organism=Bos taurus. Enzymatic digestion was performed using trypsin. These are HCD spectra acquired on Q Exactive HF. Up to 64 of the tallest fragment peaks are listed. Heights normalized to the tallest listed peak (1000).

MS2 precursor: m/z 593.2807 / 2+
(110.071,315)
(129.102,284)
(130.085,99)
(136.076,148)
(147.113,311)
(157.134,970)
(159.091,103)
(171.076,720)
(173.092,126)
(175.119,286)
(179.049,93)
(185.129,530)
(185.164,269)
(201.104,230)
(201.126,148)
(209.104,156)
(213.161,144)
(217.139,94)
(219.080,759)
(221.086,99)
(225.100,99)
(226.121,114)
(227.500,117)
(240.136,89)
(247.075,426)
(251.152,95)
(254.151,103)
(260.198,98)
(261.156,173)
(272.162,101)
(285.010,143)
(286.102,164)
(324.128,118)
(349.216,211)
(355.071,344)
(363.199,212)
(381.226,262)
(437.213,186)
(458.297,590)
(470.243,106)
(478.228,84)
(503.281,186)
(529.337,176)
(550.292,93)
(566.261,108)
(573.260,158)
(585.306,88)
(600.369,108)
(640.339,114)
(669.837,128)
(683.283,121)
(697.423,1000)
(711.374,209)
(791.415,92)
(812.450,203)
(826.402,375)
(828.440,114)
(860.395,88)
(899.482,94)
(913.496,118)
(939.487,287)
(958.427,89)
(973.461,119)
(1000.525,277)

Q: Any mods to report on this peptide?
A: No, nothing to report.

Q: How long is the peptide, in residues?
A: 10 residues.

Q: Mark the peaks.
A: 147.113 [y1], 261.156 [y2], 503.281 [y4], 640.339 [y5], 711.374 [y6], 826.402 [y7], 939.487 [y8], 470.243 [y8^2], 247.075 [b2], 683.283 [b6], 129.102 [y1-H2O], 130.085 [y1-NH3], 219.080 [a2], 324.128 [internal-DAH], 437.213 [internal-LDAH], 110.071 [immonium H]

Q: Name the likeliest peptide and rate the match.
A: DMLDAHLENK
Posterior probability: 99%
Likely also present: ALSTDPAAPTLK (2+), giving 185.129 [b2], 260.198 [y2], 272.162 [b3], 458.297 [y4], 529.337 [y5], 600.369 [y6], 697.423 [y7], 812.450 [y8], 913.496 [y9], 1000.525 [y10]